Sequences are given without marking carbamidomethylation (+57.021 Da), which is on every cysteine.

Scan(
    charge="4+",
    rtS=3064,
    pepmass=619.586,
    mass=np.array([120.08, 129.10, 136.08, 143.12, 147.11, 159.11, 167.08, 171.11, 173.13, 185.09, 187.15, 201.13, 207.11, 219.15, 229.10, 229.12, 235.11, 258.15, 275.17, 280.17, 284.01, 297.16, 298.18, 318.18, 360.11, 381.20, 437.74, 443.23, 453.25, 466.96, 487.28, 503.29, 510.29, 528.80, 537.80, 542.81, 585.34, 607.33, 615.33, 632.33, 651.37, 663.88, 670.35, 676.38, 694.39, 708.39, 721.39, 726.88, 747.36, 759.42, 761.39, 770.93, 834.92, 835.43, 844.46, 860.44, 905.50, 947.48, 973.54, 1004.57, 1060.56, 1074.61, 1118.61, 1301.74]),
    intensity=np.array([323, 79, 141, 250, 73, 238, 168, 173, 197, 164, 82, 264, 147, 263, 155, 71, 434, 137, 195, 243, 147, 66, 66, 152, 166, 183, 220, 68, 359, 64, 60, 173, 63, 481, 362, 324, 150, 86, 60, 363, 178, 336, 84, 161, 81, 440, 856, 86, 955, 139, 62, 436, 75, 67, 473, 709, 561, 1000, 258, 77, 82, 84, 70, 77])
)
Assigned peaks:
mz,ion
147.11,y1
275.17,y2
503.29,y4
632.33,y5
747.36,y6
860.44,y7
947.48,y8
1060.56,y9
185.09,b2
298.18,b3
761.39,b8
381.20,b8^2
437.74,b9^2
973.54,b10
487.28,b10^2
1074.61,b11
537.80,b11^2
1301.74,b14
651.37,b14^2
708.39,b15^2
129.10,y1-18
258.15,y2-17
167.08,b2-18
280.17,b3-18
528.80,b11-18^2
585.34,b12-18^2
615.33,precursor-17^4
143.12,internal-IG-28
171.11,internal-IG
173.13,internal-SL-28
201.13,internal-SL
229.10,internal-GGN
229.12,internal-LD
360.11,internal-DED
Candidate: PSLPGTHALVTIGGNLSLDEDIQK
Confidence: 99%
Monoisotopic mass: 2474.3017 Da; Matched intensity: 56%; Precursor neutral mass: 2474.315 Da

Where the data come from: Sample: Homo sapiens. Enzymatic digestion was performed using trypsin. MS/MS fragmentation: HCD.